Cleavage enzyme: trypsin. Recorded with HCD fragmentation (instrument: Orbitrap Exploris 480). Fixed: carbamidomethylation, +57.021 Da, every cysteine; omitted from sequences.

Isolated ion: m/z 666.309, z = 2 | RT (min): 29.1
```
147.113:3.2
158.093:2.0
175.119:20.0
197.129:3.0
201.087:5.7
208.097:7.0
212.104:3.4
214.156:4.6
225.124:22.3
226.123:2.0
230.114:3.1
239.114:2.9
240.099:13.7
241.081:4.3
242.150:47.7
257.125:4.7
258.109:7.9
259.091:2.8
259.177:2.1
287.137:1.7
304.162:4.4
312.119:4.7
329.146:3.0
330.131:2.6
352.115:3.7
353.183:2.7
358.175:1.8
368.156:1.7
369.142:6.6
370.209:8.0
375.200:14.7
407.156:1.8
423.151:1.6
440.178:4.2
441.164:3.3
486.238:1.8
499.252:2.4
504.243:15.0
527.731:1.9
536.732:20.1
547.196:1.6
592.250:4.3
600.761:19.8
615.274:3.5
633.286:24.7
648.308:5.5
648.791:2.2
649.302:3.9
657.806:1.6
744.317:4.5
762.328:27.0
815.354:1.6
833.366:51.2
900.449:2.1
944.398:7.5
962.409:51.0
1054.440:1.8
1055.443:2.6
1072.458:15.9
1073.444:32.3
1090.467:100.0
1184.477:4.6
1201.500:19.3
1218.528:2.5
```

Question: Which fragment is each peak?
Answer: 158.093 (y1-NH3); 175.119 (y1); 201.087 (EA internal); 214.156 (a2); 225.124 (b2-NH3); 230.114 (QE-CO internal); 240.099 (QE-H2O internal); 241.081 (EE-H2O internal); 242.150 (b2); 257.125 (QQ internal); 258.109 (QE internal); 259.091 (EE internal); 287.137 (y2-NH3); 304.162 (y2); 312.119 (EAE-H2O internal); 329.146 (QEA internal); 330.131 (EAE internal); 353.183 (b3-NH3); 358.175 (y3-NH3); 370.209 (b3); 375.200 (y3); 499.252 (b4); 504.243 (y4); 536.732 (y9-H2O++); 600.761 (y10-H2O++); 615.274 (y5-H2O); 633.286 (y5); 744.317 (y6-H2O); 762.328 (y6); 815.354 (y7-H2O); 833.366 (y7); 944.398 (y8-H2O); 962.409 (y8); 1072.458 (y9-H2O); 1073.444 (y9-NH3); 1090.467 (y9); 1201.500 (y10-NH3); 1218.528 (y10)

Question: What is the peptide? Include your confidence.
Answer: LQQEAEEEAER - 99%

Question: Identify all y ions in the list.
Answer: y1, y2, y3, y4, y5, y6, y7, y8, y9 and y10.

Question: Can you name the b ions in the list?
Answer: b2, b3 and b4.

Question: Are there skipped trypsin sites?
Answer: The peptide contains none.

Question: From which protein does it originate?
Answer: Ensconsin-like (A0A8R2QZB3), residues 533 to 543 (other genes whose proteins hold it: 5).